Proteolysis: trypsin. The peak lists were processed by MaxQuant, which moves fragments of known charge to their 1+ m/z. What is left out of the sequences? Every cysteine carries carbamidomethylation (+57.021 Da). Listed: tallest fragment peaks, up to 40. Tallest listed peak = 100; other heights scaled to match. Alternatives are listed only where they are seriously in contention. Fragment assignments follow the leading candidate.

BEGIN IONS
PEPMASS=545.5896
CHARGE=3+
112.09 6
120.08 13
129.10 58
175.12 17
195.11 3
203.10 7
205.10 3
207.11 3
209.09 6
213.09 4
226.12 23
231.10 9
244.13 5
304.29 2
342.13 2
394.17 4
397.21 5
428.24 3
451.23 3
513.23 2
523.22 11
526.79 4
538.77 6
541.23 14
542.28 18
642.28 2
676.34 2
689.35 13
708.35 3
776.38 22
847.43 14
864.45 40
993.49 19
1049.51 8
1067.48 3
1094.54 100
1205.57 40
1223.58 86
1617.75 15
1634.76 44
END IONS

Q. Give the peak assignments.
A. y1 +R (175.12) | y6++ (397.21) | y7 +A (864.45) | y8 +E (993.49) | y9 +T (1094.54) | y10 +E (1223.58) | y11++ +K (676.34) | y11+++ (451.23) | b5 (541.23) | b6 +T (642.28) | y3-NH3 (428.24) | y4-NH3 (542.28) | y5-NH3 (689.35) | y6-NH3 (776.38) | y7-NH3 (847.43) | y9-H2O++ (538.77) | y10-H2O (1205.57) | b4-H2O (394.17) | b5-H2O (523.22) | a5 (513.23) | p (1634.76) | internal-ET-CO (203.10) | internal-ET-H2O (213.09) | internal-ET (231.10) | internal-DK (244.13) | imm(R-NH3) (112.09) | imm(F) (120.08)

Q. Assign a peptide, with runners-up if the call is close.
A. [-17.0265]-QGDKETEASFNNRR
Est. probability: 99%